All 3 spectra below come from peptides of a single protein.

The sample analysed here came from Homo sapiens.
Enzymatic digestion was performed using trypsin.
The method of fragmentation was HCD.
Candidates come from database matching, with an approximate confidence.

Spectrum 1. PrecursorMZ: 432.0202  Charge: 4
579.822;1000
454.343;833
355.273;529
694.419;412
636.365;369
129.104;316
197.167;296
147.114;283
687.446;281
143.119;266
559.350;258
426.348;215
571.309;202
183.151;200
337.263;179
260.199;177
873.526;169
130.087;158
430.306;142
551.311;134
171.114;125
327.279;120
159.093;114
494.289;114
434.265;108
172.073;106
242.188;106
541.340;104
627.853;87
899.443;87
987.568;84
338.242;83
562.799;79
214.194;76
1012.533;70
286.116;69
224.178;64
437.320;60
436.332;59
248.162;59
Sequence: KIIVLGNNWKEGLLK - 0.99
Assignments:
  129.104 y1-H2O
  130.087 y1-NH3
  143.119 LG-CO internal
  147.114 y1
  159.093 imm W
  171.114 LG internal
  172.073 GN internal
  214.194 a2
  224.178 b2-H2O
  242.188 b2
  260.199 y2
  286.116 GNN internal
  327.279 a3
  337.263 b3-H2O
  355.273 b3
  426.348 a4
  430.306 y4
  436.332 b4-H2O
  437.320 b4-NH3
  454.343 b4
  494.289 y8^2
  541.340 y5-H2O
  551.311 y9^2
  559.350 y5
  571.309 y10-NH3^2
  579.822 y10^2
  627.853 y11-NH3^2
  636.365 y11^2
  687.446 y6
  873.526 y7
  987.568 y8

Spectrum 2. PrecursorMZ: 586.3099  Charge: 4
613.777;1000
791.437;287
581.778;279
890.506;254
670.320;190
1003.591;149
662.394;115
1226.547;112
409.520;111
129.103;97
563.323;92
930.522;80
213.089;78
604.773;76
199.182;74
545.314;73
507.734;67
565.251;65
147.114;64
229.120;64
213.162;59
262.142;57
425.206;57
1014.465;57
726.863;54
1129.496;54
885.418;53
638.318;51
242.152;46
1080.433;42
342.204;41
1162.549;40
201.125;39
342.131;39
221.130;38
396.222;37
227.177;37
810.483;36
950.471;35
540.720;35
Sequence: KVSFTVEVLLPDEGM(ox)QKYDK - 0.99
Assignments:
  129.103 y1-H2O
  147.114 y1
  199.182 LL-CO internal
  201.125 TV internal
  213.089 PD internal
  213.162 VL internal
  227.177 LL internal
  229.120 VE internal
  262.142 y2
  342.131 PDE internal
  342.204 EVL internal
  396.222 b7^2
  409.520 y10^3
  425.206 y3
  507.734 y8^2
  545.314 b5-H2O
  563.323 b5
  565.251 y9^2
  581.778 y10-CH4SO^2
  604.773 y10-H2O^2
  613.777 y10^2
  638.318 y11-CH4SO^2
  662.394 b6
  670.320 y11^2
  726.863 y12^2
  791.437 b7
  885.418 y7
  890.506 b8
  950.471 y8-CH4SO
  1003.591 b9
  1014.465 y8
  1129.496 y9
  1162.549 y10-CH4SO
  1226.547 y10

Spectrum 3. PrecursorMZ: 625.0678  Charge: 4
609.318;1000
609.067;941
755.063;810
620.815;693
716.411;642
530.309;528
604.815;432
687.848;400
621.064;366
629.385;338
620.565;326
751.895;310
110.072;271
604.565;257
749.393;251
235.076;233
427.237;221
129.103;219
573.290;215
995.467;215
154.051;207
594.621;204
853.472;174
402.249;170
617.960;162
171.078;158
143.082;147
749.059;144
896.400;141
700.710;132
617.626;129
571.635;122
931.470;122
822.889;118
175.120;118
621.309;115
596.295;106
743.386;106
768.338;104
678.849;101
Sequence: SM(ox)YVRDQVKTQYEHSVQINR - 0.99
Assignments:
  110.072 imm H
  171.078 b2-CH4SO
  175.120 y1
  235.076 b2
  402.249 y3
  427.237 y7^2
  530.309 y4
  573.290 y9^2
  594.621 b14^3
  609.067 parent-CH4SO^4
  609.318 parent-CH4SO^4 M+1
  620.565 parent-H2O^4
  620.815 parent-NH3^4
  621.064 parent-NH3^4 M+1
  629.385 y5
  678.849 y11-H2O^2
  687.848 y11^2
  700.710 y17^3
  716.411 y6
  743.386 y12-NH3^2
  751.895 y12^2
  755.063 y18^3
  768.338 b6
  822.889 b13^2
  853.472 y7
  896.400 b7
  931.470 b8-CH4SO
  995.467 b8

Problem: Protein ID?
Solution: SEC14-like protein 3 (SEC14L3, Q9UDX4).

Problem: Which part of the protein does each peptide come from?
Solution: KIIVLGNNWKEGLLK (216-230), SMYVRDQVKTQYEHSVQINR (267-286), KVSFTVEVLLPDEGMQKYDK (376-395).

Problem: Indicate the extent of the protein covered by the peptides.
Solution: Sequence coverage is 14% (55 of 400 residues).